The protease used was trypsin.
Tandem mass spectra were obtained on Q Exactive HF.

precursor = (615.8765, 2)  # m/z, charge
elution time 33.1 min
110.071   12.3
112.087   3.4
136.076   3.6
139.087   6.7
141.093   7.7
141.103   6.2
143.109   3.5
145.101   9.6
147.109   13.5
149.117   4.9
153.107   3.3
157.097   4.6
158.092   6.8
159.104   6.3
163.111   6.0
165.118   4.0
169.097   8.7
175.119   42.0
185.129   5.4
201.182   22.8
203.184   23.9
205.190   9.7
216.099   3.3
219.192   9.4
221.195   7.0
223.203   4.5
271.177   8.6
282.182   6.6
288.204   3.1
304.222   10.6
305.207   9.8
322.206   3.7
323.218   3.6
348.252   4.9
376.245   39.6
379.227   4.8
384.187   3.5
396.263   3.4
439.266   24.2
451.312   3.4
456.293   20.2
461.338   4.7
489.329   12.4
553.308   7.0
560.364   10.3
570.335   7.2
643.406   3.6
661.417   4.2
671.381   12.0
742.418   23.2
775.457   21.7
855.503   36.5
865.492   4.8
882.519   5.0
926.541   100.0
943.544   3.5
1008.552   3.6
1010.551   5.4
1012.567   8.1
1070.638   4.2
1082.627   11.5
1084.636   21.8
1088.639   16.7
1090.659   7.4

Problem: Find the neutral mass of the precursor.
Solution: It is 1229.738 Da, since (m/z − 1.00728) × 2 gives that value.

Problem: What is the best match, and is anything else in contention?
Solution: [+304.2054]-ALATNPALR - very strong

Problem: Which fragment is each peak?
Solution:
- 175.119: y1
- 376.245: b1
- 855.503: y8
- 439.266: y4-NH3
- 742.418: y7
- 775.457: b5
- 456.293: y4
- 489.329: b2
- 671.381: y6
- 560.364: b3
- 169.097: int PA
- 271.177: y2-NH3
- 570.335: y5
- 553.308: y5-NH3
- 158.092: y1-NH3
- 282.182: int PAL
- 141.103: int PA-CO
- 185.129: int LA
- 348.252: a1
- 461.338: a2
- 661.417: b4
- 643.406: b4-H2O
- 943.544: b7
- 384.187: int ATNP
- 112.087: imm(R-NH3)
- 216.099: int TN
- 288.204: y2

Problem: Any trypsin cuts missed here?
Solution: Count: 0.

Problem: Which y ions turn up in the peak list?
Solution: y1, y2, y4, y5, y6, y7 and y8.